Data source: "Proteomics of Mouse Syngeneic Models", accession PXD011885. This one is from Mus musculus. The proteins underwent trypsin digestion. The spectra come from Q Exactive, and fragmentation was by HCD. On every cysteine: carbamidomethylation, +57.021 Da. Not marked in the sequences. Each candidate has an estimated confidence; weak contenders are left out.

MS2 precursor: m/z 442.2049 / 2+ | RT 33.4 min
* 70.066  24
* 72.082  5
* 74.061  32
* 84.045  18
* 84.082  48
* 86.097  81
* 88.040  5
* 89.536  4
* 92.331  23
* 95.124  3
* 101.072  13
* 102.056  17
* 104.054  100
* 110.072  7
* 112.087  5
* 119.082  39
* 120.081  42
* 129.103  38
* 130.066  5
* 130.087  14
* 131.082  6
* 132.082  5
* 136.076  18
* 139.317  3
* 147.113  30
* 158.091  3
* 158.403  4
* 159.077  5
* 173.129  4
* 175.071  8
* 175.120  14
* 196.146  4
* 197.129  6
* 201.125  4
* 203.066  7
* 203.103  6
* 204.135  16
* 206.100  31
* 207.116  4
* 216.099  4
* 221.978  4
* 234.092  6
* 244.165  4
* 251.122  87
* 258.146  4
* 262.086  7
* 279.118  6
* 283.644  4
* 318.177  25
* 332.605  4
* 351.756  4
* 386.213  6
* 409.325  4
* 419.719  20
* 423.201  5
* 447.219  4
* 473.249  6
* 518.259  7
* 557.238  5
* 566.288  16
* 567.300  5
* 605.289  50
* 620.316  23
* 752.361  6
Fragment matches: 147.113: y1+ +K, 204.135: y2+ +G, 318.177: y3+ +N, 447.219: y4+ +E, 518.259: y5+ +A, 605.289: y6+ +S, 752.361: y7+ +F, 279.118: b2+ +MF, 129.103: y1-H2O+, 130.087: y1-NH3+, 251.122: a2+, 84.045: immonium E-H2O, 84.082: immonium K-NH3, 102.056: immonium E, 104.054: immonium M, 120.081: immonium F
Best candidate: MFSAENGK - 99%
Elemental formula: C37H58N10O13S; Mass error: +5.3 ppm; Backbone bonds with an ion: 7 of 7; Protein match: Transaldolase (Taldo1, Q93092); Residues: 330-337; Species: Mus musculus; Precursor neutral mass: 882.395 Da